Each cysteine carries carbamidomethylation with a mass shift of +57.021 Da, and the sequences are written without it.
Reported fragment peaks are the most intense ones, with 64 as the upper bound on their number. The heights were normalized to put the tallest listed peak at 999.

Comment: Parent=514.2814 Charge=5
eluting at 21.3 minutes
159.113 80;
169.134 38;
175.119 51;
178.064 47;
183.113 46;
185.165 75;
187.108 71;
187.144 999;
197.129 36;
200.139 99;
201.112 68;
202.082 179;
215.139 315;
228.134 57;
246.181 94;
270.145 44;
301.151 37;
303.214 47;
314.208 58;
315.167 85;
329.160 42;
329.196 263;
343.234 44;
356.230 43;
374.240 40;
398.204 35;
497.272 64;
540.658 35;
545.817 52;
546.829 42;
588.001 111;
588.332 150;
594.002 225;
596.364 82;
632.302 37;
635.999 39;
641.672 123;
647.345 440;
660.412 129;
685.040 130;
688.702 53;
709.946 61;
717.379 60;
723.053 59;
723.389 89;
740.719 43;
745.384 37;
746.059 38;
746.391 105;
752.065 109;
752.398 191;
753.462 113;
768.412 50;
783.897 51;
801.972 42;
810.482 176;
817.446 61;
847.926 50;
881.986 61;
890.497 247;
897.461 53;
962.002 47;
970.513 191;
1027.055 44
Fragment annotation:
y2: 246.181
y3: 374.240
y9++: 546.829
y10++: 596.364
y11++: 660.412
y12++: 709.946
y13++: 753.462
y14++: 810.482
y14+++: 540.658
y15++: 890.497
y15+++: 594.002
y16++: 970.513
y16+++: 647.345
y17++: 1027.055
y17+++: 685.040
y18+++: 723.053
y19+++: 752.065
b2: 215.139
b3: 314.208
y3-H2O: 356.230
y6-NH3++: 329.196
y14-NH3++: 801.972
y15-NH3++: 881.986
y16-NH3++: 962.002
b2-H2O: 197.129
b5-H2O: 497.272
a2: 187.144
int. VS-CO: 159.113
int. VS: 187.108
int. AK: 200.139
int. SN: 202.082
int. NL: 228.134
int. VSN: 301.151
int. SNL: 315.167
y18+++ 13C: 723.389
y19+++ 13C: 752.398
Rank 1: TLVSNLCCNSVKVRVYTAKQVK
Estimated probability: 0.99
Mods: only the fixed ones | Formula: C110H191N33O33S2 | Calculated mass: 2566.3723 Da | Precursor error: -0.7 ppm | Bonds covered: 14 of 21 | Protein: Lethal (3) 80Fj, isoform A (l(3)80Fj, Q7PLL6) | Location: 560-581 | Residues the ladder does not order: T1-L2, R14-K19, V21-K22

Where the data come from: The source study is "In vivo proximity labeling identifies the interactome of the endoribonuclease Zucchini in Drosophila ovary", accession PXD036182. Organism of origin: Drosophila melanogaster. Experimental condition: material: ovary; genotype: transgenic Zucchini-TurboID; treatment: bait: Zucchini-TurboID; extract: streptavidin-enriched biotinylated peptides. The proteins underwent trypsin digestion. Acquired on Orbitrap Eclipse with HCD.